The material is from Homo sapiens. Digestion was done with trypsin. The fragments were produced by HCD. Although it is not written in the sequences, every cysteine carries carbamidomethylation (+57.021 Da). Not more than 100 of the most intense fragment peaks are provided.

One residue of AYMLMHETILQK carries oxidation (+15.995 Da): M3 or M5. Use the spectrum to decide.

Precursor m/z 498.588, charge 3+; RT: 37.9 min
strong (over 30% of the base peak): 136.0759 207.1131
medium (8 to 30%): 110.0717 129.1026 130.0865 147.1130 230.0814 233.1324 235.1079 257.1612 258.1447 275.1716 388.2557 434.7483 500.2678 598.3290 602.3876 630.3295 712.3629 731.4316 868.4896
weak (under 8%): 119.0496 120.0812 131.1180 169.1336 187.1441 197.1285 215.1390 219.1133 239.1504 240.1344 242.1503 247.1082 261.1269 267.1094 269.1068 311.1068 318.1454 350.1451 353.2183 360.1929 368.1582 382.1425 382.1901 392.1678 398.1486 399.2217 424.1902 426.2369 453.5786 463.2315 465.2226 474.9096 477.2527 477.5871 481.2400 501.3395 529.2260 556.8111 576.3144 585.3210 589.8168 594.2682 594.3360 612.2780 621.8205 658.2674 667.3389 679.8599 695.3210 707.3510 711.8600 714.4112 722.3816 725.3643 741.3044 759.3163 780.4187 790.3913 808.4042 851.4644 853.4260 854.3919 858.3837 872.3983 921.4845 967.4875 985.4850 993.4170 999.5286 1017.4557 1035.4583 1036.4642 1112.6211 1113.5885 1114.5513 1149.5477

M3 accounts for y8^2+ at 500.2678, y9^2+ at 556.8111 and y8 at 999.5286, which M5 cannot do. AYM[+15.9949]LMHETILQK, with M3 as the site.

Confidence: 99%
Peak identities: [(110.0717, "imm H"), (129.1026, "y1-H2O"), (130.0865, "y1-NH3"), (136.0759, "imm Y"), (147.1130, "y1"), (187.1441, "internal TI-CO"), (197.1285, "internal TI-H2O"), (207.1131, "a2"), (215.1390, "internal TI"), (233.1324, "internal M[+15.9949]L-CO"), (235.1079, "b2"), (242.1503, "internal LQ"), (257.1612, "y2-H2O"), (258.1447, "y2-NH3"), (261.1269, "internal M[+15.9949]L"), (267.1094, "internal HE"), (269.1068, "internal MH"), (275.1716, "y2"), (311.1068, "internal YM[+15.9949]"), (318.1454, "b3-CH4SO"), (350.1451, "internal HET-H2O"), (368.1582, "internal HET"), (382.1425, "b3"), (382.1901, "internal LMH"), (388.2557, "y3"), (392.1678, "internal M[+15.9949]LM"), (398.1486, "internal MHE"), (424.1902, "internal YM[+15.9949]L"), (426.2369, "y7-NH3^2+"), (434.7483, "y7^2+"), (474.9096, "y11^3+"), (477.2527, "precursor-CH4SO^3+"), (477.5871, "precursor-CH4SO^3+ M+1"), (481.2400, "internal HETI"), (500.2678, "y8^2+"), (501.3395, "y4"), (529.2260, "internal M[+15.9949]LMH"), (556.8111, "y9^2+"), (598.3290, "y10-CH4SO^2+"), (602.3876, "y5"), (621.8205, "y10-NH3^2+"), (630.3295, "y10^2+"), (679.8599, "y11-CH4SO^2+"), (711.8600, "y11^2+"), (712.3629, "y11^2+ M+1"), (731.4316, "y6"), (851.4644, "y7-NH3"), (868.4896, "y7"), (993.4170, "b8"), (999.5286, "y8"), (1112.6211, "y9")]